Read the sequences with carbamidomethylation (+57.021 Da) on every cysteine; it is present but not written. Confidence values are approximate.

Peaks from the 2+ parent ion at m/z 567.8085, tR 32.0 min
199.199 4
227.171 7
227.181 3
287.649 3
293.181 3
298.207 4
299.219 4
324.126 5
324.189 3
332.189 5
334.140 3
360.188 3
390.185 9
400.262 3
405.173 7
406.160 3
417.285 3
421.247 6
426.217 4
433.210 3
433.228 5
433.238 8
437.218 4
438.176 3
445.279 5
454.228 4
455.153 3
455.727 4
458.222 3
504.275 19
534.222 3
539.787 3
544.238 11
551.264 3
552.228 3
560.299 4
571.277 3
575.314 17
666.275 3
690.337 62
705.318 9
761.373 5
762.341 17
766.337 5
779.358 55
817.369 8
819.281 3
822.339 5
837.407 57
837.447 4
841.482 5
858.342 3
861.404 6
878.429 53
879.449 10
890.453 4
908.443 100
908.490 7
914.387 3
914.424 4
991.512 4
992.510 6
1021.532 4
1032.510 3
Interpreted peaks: y4 332.189, y5 +T 433.238, y6 +A 504.275, y7 +A 575.314, y8 +D 690.337, y9 +F 837.407, y10 +A 908.443, y11 +L 1021.532, b2 +LL 227.171, b3 +A 298.207, b4 +F 445.279, b5 +D 560.299, a4 417.285, int. AFD 334.140, int. AFDA 405.173
Peptide: LLAFDAATGAGK
Conf.: confident, 99%
Molecular formula: C51H83N13O16
Theoretical neutral mass: 1133.6081 Da
Precursor mass error: -5.0 ppm
Bonds covered: 8 of 11
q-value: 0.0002
Cleavage: one end was not made by the enzyme
Residues the ladder does not order: G9-K12

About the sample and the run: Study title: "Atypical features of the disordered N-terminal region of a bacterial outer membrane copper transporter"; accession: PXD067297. Organism: Caulobacter vibrioides NA1000. Recorded for this sample: strain: NA1000; medium: PYE. Proteolysis: trypsin. Acquired on timsTOF Pro.